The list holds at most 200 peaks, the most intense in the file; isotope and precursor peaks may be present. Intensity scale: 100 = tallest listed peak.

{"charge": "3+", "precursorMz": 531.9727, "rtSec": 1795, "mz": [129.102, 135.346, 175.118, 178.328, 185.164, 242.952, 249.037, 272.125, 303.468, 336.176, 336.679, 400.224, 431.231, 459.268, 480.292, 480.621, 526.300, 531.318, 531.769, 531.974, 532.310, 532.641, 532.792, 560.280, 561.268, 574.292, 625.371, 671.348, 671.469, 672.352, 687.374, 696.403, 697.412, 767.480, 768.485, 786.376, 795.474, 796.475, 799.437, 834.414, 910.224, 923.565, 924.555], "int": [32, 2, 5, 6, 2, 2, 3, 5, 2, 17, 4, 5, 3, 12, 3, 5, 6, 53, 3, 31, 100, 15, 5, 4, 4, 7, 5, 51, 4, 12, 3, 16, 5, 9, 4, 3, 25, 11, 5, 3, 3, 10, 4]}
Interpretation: [Delta:H(2)C(2)]-ERTLVAVKPDGVQR, 0.40
Fragment ions: 175.118 [y1], 272.125 [int. DGV], 336.176 [y6++], 336.679 [y6++ isotope], 400.224 [y7++], 459.268 [y4], 526.300 [b4], 531.974 [precursor+++], 574.292 [y5], 625.371 [b5], 671.348 [y6], 672.352 [y6 isotope], 696.403 [b6], 697.412 [b6 isotope], 767.480 [a7], 768.485 [a7 isotope], 795.474 [b7], 796.475 [b7 isotope], 799.437 [y7], 923.565 [b8]

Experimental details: Taxon: Homo sapiens. Conditions of this sample: strain: HEK293T; material: cells; treatment: bait: NME4. The peptides come from proteins digested with trypsin. Run on Q Exactive HF, fragmented with HCD.